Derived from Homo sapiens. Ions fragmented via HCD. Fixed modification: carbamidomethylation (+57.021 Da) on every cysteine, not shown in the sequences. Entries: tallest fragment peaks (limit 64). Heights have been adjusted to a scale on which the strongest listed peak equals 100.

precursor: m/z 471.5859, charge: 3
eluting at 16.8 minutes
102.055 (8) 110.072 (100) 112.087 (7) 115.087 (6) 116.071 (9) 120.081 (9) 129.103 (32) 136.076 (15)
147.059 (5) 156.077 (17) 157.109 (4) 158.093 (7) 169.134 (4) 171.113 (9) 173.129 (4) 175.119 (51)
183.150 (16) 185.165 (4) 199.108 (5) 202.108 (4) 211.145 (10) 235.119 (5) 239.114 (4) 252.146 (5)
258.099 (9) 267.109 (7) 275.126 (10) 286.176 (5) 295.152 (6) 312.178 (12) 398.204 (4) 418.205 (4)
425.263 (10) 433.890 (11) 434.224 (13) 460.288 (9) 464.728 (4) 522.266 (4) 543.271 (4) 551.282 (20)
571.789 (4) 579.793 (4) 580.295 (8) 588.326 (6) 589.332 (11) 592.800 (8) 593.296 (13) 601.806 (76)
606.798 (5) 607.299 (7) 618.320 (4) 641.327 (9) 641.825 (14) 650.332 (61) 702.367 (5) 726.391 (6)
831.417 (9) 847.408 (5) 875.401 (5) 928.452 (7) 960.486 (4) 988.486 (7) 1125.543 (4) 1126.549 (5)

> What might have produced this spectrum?
LPTNRENYIHR
Posterior probability: 99%

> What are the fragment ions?
m/z 102.055: imm(E)
m/z 110.072: imm(H)
m/z 112.087: imm(R-NH3)
m/z 136.076: imm(Y)
m/z 157.109: y1-H2O
m/z 158.093: y1-NH3
m/z 171.113: int. PT-CO
m/z 175.119: y1
m/z 183.150: a2
m/z 199.108: int. PT
m/z 211.145: b2
m/z 295.152: y2-NH3
m/z 312.178: y2
m/z 425.263: y3
m/z 433.890: y10 3+
m/z 434.224: y10 3+ 13C
m/z 588.326: y4
m/z 592.800: y9-H2O 2+
m/z 593.296: y9-NH3 2+
m/z 601.806: y9 2+
m/z 641.327: y10-H2O 2+
m/z 641.825: y10-NH3 2+
m/z 650.332: y10 2+
m/z 702.367: y5
m/z 831.417: y6
m/z 960.486: a8
m/z 988.486: b8